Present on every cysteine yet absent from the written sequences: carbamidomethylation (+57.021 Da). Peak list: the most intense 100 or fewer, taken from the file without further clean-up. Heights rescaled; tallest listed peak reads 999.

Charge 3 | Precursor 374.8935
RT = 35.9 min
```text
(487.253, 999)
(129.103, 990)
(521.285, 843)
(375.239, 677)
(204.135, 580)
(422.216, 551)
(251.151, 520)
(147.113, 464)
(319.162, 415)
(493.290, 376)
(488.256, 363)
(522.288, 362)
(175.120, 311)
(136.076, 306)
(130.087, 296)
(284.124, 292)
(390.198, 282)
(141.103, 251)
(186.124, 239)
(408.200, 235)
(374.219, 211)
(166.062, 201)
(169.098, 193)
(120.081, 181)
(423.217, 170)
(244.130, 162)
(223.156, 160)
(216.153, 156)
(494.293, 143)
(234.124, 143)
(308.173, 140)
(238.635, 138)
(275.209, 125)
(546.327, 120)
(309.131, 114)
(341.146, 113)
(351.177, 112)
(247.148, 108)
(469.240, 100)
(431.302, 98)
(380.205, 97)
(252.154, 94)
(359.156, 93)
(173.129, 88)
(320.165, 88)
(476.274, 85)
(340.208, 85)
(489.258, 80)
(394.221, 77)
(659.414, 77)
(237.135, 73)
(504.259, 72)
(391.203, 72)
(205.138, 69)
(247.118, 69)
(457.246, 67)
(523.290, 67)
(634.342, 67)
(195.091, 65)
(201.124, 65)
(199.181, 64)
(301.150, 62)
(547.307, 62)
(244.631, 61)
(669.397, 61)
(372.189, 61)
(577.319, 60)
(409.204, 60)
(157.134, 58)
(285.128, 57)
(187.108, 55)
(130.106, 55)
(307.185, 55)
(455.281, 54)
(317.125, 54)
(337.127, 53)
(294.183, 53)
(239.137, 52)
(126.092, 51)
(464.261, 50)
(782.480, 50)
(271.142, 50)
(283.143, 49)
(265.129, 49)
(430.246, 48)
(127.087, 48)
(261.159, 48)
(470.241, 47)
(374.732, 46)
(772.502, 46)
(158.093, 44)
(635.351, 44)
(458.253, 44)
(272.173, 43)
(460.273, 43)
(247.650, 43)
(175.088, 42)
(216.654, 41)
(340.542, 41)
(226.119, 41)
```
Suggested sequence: NVHIIDGVKK
Certainty: good
Mods: none | Explained intensity: 18% | Bonds covered: 7 of 9 | Protein: Bombyrin (Q95P97) | Species: Bombyx mori | Order taken from the database: N1-V2, G7-V8
Labelled peaks: 129.10 y1-H2O, 130.09 y1-NH3, 130.11 y1-H2O M+1, 147.11 y1, 186.12 a2, 216.15 y4++, 216.65 y4++ M+1, 275.21 y2, 351.18 b3, 431.30 y4, 455.28 y8++, 464.26 b4, 546.33 y5, 659.41 y6, 772.50 y7

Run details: The sample comes from Bombyx mori. The digest was prepared with trypsin. The peptide ions were fragmented by HCD; the mass spectrometer was Orbitrap Exploris 480.